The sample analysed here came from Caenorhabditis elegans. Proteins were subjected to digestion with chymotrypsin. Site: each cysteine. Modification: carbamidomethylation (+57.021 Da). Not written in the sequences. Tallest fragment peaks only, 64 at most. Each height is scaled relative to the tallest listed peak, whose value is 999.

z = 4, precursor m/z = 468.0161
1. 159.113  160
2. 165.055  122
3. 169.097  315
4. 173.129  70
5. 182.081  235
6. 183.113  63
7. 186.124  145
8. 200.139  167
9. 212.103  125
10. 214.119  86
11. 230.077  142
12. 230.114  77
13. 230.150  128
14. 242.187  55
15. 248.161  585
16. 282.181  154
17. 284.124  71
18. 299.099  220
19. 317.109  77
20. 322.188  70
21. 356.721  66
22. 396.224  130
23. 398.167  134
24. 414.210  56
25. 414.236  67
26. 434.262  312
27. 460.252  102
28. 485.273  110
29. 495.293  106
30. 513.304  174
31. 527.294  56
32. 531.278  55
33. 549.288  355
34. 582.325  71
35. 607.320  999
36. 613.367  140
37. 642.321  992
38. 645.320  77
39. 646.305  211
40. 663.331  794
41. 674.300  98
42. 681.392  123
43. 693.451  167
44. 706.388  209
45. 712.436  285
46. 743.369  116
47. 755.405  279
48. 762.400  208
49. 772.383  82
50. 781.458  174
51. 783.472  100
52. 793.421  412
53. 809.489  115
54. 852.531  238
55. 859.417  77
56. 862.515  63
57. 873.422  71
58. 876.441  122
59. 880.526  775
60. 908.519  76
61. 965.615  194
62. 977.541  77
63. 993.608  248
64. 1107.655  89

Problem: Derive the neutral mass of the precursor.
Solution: It is 1868.035 Da, since (m/z − 1.00728) × 4 gives that value.

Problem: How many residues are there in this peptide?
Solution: The peptide is 18 residues long.

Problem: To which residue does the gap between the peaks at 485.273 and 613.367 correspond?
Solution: The gap comes to 128.094. The residue that fits is lysine (K), residue mass 128.095.

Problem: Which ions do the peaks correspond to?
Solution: 248.161 y2 +TK; 434.262 y4 +SV; 549.288 y5 +D; 663.331 y6 +N; 762.400 y7 +V; 876.441 y8 +N; 200.139 b2 +AK; 485.273 b5 +GDL; 613.367 b6 +K; 712.436 b7 +V; 356.721 b7^2; 809.489 b8 +P; 880.526 b9 +A; 993.608 b10 +I; 1107.655 b11 +N; 230.150 y2-18; 531.278 y5-18; 645.320 y6-18; 646.305 y6-17; 859.417 y8-17; 183.113 b2-17; 862.515 b9-18; 852.531 a9; 965.615 a10; 169.097 int(PA); 186.124 int(KG); 214.119 int(NV); 230.077 int(ND); 242.187 int(LK); 282.181 int(PAI); 299.099 int(NDS-18); 317.109 int(NDS); 396.224 int(PAIN); 414.236 int(KGDL); 495.293 int(PAINV)

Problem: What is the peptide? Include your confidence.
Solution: AKGDLKVPAINVNDSVTK
ID confidence: very strong, 99%

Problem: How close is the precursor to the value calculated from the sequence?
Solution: m/z calculated: 468.0165. Resulting error: -0.8 ppm.

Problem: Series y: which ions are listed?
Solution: y2, y4, y5, y6, y7 and y8.

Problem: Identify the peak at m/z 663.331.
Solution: The peak at m/z 663.331 is the ion y6, which here means the last 6 residues (NDSVTK), charge 1+.

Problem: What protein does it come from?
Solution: Adenosylhomocysteinase (ahcy-1, P27604), residues 171 to 188.